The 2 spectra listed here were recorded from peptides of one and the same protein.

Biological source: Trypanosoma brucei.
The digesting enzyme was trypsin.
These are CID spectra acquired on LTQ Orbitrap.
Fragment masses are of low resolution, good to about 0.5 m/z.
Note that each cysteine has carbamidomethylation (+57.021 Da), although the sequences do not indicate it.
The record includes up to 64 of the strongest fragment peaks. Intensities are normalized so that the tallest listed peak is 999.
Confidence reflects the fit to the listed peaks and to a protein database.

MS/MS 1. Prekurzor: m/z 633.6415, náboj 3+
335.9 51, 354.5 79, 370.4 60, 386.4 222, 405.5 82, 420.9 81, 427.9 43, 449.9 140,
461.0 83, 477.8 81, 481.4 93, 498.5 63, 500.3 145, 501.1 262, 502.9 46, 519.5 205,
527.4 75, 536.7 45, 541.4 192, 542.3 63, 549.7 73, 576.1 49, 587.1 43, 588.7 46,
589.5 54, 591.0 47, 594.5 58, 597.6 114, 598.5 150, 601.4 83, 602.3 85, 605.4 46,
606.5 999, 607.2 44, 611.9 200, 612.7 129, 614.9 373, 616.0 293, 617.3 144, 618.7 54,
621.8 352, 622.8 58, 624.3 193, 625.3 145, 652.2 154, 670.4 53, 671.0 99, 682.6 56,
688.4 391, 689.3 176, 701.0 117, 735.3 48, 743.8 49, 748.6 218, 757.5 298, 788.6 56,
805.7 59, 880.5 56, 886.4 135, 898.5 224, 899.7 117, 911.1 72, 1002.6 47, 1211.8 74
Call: RPDTAPTM[Oxidation]DPISTNPNR
Confidence: 0.99
Ions assigned:
mz,ion
386.4,y3+
500.3,y4+
601.4,y5+
688.4,y6+
898.5,y8+
449.9,y8++
541.4,b5+
370.4,b7++
886.4,b8+
501.1,b9++
549.7,b10++
606.5,b11++
670.4,y6-H2O+
880.5,y8-H2O+
671.0,y12-H2O++
597.6,b11-H2O++
748.6,b14-H2O++
542.3,b5+ iso1
689.3,y6+ iso1

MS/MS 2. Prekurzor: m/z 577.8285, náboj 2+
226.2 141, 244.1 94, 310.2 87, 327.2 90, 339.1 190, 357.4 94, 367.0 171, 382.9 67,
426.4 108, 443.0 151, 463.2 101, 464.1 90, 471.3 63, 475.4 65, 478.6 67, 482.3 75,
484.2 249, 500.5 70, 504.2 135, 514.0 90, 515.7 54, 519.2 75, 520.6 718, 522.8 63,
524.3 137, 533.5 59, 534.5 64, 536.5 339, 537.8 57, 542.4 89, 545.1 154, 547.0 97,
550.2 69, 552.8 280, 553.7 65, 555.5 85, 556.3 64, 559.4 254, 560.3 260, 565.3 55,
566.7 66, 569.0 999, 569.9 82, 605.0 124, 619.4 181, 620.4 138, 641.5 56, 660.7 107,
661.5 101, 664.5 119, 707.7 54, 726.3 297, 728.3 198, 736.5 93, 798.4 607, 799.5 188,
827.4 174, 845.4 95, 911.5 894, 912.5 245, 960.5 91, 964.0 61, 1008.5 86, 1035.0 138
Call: DKLFDIIYK
Confidence: 0.99
Ions assigned:
mz,ion
310.2,y2+
536.5,y4+
798.4,y6+
911.5,y7+
520.6,y8++
244.1,b2+
504.2,b4+
619.4,b5+
845.4,b7+
1008.5,b8+
226.2,b2-H2O+
339.1,b3-H2O+
827.4,b7-H2O+
569.0,precursor-H2O++
799.5,y6+ iso1
912.5,y7+ iso1

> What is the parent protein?
Probable eukaryotic initiation factor 4A (Tb09.211.3510, Q38DF6).

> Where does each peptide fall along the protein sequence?
RPDTAPTMDPISTNPNR (222-238), DKLFDIIYK (526-534).

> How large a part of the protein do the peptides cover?
4% of the sequence (26 out of 735 residues).